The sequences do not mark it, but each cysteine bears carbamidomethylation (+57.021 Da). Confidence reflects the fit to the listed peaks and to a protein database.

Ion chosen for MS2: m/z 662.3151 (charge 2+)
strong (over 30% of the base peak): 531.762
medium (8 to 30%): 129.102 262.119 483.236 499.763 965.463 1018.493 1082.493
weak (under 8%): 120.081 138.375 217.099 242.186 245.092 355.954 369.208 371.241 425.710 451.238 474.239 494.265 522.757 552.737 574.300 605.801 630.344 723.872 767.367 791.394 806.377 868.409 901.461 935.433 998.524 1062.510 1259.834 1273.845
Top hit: FNPPTGTDTM[+15.9949]VK
Estimated probability: 0.90
Modifications: oxidation on M10
Elemental formula: C57H90N14O20S
Calculated mass: 1322.6177 Da
Precursor mass error: -1.5 ppm
Share of listed intensity explained: 72%
Cleavages seen: 5 of 11
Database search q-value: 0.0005
Taxon: Homo sapiens
Measured neutral mass: 1322.616 Da
Identified fragments:
| m/z | ion |
|---|---|
| 531.762 | y10 2+ |
| 499.763 | y10-CH4SO 2+ |
| 129.102 | y1-H2O |
| 483.236 | y9 2+ |
| 262.119 | b2 |
| 965.463 | y9 |
| 1062.510 | y10 |
| 120.081 | Imm-F |
| 522.757 | y10-H2O 2+ |
| 901.461 | y9-CH4SO |
| 998.524 | y10-CH4SO |
| 868.409 | y8 |
| 245.092 | b2-NH3 |
| 767.367 | y7 |
| 451.238 | y9-CH4SO 2+ |
| 494.265 | y4 |

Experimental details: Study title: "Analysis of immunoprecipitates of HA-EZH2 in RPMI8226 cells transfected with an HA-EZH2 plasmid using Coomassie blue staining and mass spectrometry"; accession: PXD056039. Biological source: Homo sapiens. Recorded for this sample: strain: RPMI8226; material: myeloma cell line immunoprecipitate; genotype: transfected with HA-EZH2 plasmid; treatment: anti-HA immunoprecipitation (bait HA-EZH2); extract: anti-HA immunoprecipitate, SDS-PAGE gel band, trypsin digest. The sample was digested using trypsin. Fragment spectra were generated by HCD and measured on LTQ Orbitrap.